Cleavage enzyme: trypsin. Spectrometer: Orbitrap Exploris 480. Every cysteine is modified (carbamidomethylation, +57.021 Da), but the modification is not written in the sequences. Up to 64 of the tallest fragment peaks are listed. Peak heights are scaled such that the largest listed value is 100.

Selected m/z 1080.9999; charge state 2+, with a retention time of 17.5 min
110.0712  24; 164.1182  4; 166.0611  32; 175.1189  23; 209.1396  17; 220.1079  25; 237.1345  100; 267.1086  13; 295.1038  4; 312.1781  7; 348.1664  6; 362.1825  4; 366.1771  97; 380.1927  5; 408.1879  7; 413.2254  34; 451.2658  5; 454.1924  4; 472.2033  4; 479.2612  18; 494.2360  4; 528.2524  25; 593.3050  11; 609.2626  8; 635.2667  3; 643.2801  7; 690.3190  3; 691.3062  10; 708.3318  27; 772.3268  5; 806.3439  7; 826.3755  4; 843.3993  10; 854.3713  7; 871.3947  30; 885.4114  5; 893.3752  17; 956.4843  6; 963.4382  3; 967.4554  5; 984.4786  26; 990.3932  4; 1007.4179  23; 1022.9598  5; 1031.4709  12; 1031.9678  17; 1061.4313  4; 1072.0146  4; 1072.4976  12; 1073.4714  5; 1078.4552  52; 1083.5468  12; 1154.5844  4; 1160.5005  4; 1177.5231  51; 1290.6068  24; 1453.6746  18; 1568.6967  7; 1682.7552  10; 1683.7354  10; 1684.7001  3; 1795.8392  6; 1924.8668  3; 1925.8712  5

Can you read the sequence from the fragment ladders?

The precursor ion (m/z 1080.9999, charge 2+) has a neutral mass of 2159.985 Da.

y series | from C-terminus | start H2O + H+ (19.018):
y1 175.1189: +156.1011 = R
y2 312.1781: +137.0592 = H
y3 413.2254: +101.0473 = T
y4 528.2524: +115.0270 = D
y5 643.2801: +115.0277 = D
y6 806.3439: +163.0638 = Y
y7 893.3752: +87.0313 = S
y8 1007.4179: +114.0427 = N
y9 1078.4552: +71.0373 = A
y10 1177.5231: +99.0679 = V
y11 1290.6068: +113.0837 = L/I
y12 1453.6746: +163.0678 = Y
y13 1568.6967: +115.0221 = D
y14 1682.7552: +114.0585 = N
y15 1795.8392: +113.0840 = L/I
y16 1924.8668: +129.0276 = E
Subtracting the last y ion from MH+: 236.13 = maybe H + V; order not shown

b ions in order from the N-terminus, measured from a proton (1.007):
b2 237.1345: +236.1272 = maybe H + V; order not shown
b3 366.1771: +129.0426 = E
b4 479.2612: +113.0841 = L/I
b5 593.3050: +114.0438 = N
b6 708.3318: +115.0268 = D
b7 871.3947: +163.0629 = Y
b8 984.4786: +113.0839 = L/I
b9 1083.5468: +99.0682 = V
b10 1154.5844: +71.0376 = A

From these steps alone: {236.1272}ELNDYLVANSYDDTHR. Read L as L or I.

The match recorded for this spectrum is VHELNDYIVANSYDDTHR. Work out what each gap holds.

236.1272: VH, 236.127 by calculation
Peptide mass: 2159.987 Da (calculated).

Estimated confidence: 99%
Marked peaks: y1 at 175.1189; y2 at 312.1781; y3 at 413.2254; y4 at 528.2524; y5 at 643.2801; y6 at 806.3439; y7 at 893.3752; y8 at 1007.4179; y9 at 1078.4552; y10 at 1177.5231; y11 at 1290.6068; y12 at 1453.6746; y13 at 1568.6967; y14 at 1682.7552; y15 at 1795.8392; y16 at 1924.8668; y17++ at 1031.4709; b2 at 237.1345; b3 at 366.1771; b4 at 479.2612; b5 at 593.3050; b6 at 708.3318; b7 at 871.3947; b8 at 984.4786; b9 at 1083.5468; b10 at 1154.5844; y8-NH3 at 990.3932; y9-NH3 at 1061.4313; y10-NH3 at 1160.5005; y17-NH3++ at 1022.9598; b3-H2O at 348.1664; b6-H2O at 690.3190; b6-NH3 at 691.3062; b7-NH3 at 854.3713; b8-NH3 at 967.4554; a2 at 209.1396; a4 at 451.2658; a7 at 843.3993; a8 at 956.4843; precursor-NH3++ at 1072.4976; int HE at 267.1086; int HEL-H2O at 362.1825; int HEL at 380.1927; int ELND at 472.2033; int HELN at 494.2360; immonium H at 110.0712; y17++ iso1 at 1031.9678; y16 iso1 at 1925.8712